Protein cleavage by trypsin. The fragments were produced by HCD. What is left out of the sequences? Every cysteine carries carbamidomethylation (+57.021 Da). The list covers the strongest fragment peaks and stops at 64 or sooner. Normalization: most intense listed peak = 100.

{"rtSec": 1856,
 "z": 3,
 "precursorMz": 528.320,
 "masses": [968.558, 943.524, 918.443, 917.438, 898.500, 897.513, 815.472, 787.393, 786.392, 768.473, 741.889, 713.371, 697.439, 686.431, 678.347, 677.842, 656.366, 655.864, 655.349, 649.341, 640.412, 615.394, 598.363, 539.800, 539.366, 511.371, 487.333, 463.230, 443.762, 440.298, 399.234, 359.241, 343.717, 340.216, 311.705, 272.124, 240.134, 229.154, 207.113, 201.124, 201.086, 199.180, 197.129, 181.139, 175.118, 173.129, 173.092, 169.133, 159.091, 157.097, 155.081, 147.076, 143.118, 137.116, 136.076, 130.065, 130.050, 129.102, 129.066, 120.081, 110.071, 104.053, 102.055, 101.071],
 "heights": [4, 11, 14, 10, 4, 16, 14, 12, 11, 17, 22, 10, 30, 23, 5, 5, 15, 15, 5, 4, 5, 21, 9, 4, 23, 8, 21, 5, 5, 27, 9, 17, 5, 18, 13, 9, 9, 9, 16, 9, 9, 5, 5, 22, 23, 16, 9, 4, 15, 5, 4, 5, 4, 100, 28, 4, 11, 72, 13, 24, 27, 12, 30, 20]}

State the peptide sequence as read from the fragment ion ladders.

The precursor appears at m/z 528.320 with charge 3+; its neutral mass is 1581.938 Da.

The y series goes from the C-terminus, and its starting value is water plus a proton (19.018):
y1 175.118: +156.100 = R
y3 359.241: +184.123 = possibly A + L/I (order not shown)
y4 487.333: +128.092 = K
y5 615.394: +128.061 = Q
y6 686.431: +71.037 = A
y7 815.472: +129.041 = E
y ion 943.524: +128.052 = possibly Q, or A + G (order not shown)
What remains between the final y ion and the whole peptide (MH+)? 639.42 = a gap that this step does not resolve

Starting from a proton (1.007), the b series reads from the N-terminus:
b ion 440.298: +439.291 = a gap that this step does not resolve
b ion 539.366: +99.068 = V
b ion 640.412: +101.046 = T
b ion 697.439: +57.027 = G
b ion 768.473: +71.034 = A
b ion 897.513: +129.040 = E
b ion 968.558: +71.045 = A

Partial sequence: {439.291}VTGAEAQK{184.123}R.

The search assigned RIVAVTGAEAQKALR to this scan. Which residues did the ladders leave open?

RIVA weighs 439.291, for the gap of 439.291.
AL weighs 184.121, for the gap of 184.123.
Whole peptide: calculated 1581.931 Da, measured 1581.938.

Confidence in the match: confident
Fragment assignments: 102.06 -> immonium E | 697.44 -> b7 | 440.30 -> b4 | 686.43 -> y6 | 175.12 -> y1 | 539.37 -> b5 | 487.33 -> y4 | 615.39 -> y5 | 101.07 -> immonium Q | 340.22 -> b7-H2O²⁺ | 768.47 -> b8 | 359.24 -> y3 | 897.51 -> b9 | 815.47 -> y7 | 311.71 -> b6-H2O²⁺ | 943.52 -> y9 | 272.12 -> AEA internal | 598.36 -> y5-NH3 | 399.23 -> y7-H2O²⁺ | 511.37 -> a5 | 640.41 -> b6 | 343.72 -> y6²⁺ | 443.76 -> y8²⁺ | 968.56 -> b10 | 539.80 -> b11-H2O²⁺